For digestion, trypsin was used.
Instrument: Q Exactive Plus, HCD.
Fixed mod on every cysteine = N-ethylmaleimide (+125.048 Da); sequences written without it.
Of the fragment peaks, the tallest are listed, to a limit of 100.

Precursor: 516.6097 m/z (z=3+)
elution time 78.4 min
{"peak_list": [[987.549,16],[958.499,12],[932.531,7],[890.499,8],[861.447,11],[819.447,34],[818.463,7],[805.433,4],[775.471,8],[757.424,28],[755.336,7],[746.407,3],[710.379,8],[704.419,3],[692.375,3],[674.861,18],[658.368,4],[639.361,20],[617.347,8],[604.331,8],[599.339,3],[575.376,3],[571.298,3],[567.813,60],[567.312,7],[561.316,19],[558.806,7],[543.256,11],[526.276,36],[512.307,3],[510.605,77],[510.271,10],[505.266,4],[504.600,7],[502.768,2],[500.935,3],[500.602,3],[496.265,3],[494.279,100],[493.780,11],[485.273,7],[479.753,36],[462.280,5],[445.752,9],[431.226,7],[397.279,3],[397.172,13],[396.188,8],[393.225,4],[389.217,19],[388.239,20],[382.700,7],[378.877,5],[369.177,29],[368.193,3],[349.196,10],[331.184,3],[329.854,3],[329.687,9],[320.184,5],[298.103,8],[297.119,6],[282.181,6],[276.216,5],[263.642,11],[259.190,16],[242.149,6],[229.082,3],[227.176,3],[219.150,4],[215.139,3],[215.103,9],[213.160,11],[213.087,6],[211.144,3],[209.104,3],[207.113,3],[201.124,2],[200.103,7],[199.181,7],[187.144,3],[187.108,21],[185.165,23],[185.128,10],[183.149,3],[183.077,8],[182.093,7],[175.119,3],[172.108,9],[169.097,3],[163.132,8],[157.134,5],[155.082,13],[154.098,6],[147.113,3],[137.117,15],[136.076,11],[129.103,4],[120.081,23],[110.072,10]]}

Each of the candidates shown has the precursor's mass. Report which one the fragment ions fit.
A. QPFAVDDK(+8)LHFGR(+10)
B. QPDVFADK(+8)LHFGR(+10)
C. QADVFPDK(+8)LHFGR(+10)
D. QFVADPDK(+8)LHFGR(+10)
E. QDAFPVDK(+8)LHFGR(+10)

C, sequence QADVFPDK(+8)LHFGR(+10).

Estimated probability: 99%
Fragment annotation: 110.072: immonium H | 120.081: immonium F | 172.108: a2 | 182.093: b2-H2O | 183.077: b2-NH3 | 185.128: y1 | 187.108: int DV-CO | 200.103: b2 | 213.087: int PD | 215.103: int DV | 242.149: y2 | 263.642: y4 2+ | 297.119: b3-H2O | 298.103: b3-NH3 | 320.184: y5 2+ | 349.196: int PDK(+8) | 388.239: y6 2+ | 389.217: y3 | 396.188: b4-H2O | 397.172: b4-NH3 | 445.752: y7 2+ | 462.280: int PDK(+8)L | 485.273: y8-H2O 2+ | 494.279: y8 2+ | 496.265: int FPDK(+8) | 502.768: b9-H2O 2+ | 510.605: p-H2O 3+ | 526.276: y4 | 543.256: b5-H2O | 558.806: y9-H2O 2+ | 567.813: y9 2+ | 571.298: b10-H2O 2+ | 599.339: int PDK(+8)LH | 617.347: y10 2+ | 639.361: y5 | 674.861: y11 2+ | 710.379: y12 2+ | 746.407: int PDK(+8)LHF | 755.336: b7-H2O | 775.471: y6 | 890.499: y7 | 987.549: y8